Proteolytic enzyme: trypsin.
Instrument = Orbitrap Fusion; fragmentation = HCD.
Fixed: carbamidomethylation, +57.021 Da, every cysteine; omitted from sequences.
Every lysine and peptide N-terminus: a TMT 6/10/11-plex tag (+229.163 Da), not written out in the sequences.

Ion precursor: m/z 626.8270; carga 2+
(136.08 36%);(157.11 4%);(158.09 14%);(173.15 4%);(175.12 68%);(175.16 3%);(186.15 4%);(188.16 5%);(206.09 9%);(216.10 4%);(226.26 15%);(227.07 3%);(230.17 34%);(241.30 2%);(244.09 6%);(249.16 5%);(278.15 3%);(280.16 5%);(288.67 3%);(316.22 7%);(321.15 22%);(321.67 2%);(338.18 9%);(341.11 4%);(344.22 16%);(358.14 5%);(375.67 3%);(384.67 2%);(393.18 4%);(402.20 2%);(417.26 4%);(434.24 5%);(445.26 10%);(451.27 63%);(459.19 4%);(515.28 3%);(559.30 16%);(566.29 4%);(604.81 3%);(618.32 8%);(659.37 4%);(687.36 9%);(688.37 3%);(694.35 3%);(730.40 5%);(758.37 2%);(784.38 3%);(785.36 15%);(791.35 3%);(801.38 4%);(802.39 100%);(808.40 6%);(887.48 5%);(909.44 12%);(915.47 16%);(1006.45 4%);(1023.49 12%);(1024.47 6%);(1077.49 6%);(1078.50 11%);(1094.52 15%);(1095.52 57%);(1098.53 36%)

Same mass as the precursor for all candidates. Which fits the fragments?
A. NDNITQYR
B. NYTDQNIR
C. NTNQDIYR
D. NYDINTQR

The answer is C.

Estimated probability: 0.99
Interpreted peaks: imm Y at 136.08; y1-H2O at 157.11; y1-NH3 at 158.09; y1 at 175.12; int. TN at 216.10; whole tag at 230.17; int. QD at 244.09; a1 at 316.22; y2-NH3 at 321.15; y2 at 338.18; b1 at 344.22; a2 at 417.26; y3-NH3 at 434.24; b2 at 445.26; y3 at 451.27; b3 at 559.30; y4 at 566.29; prec-NH3++ at 618.32; b4 at 687.36; y5 at 694.35; b5-H2O at 784.38; b5-NH3 at 785.36; b5 at 802.39; y6 at 808.40; a6 at 887.48; y7 at 909.44; b6 at 915.47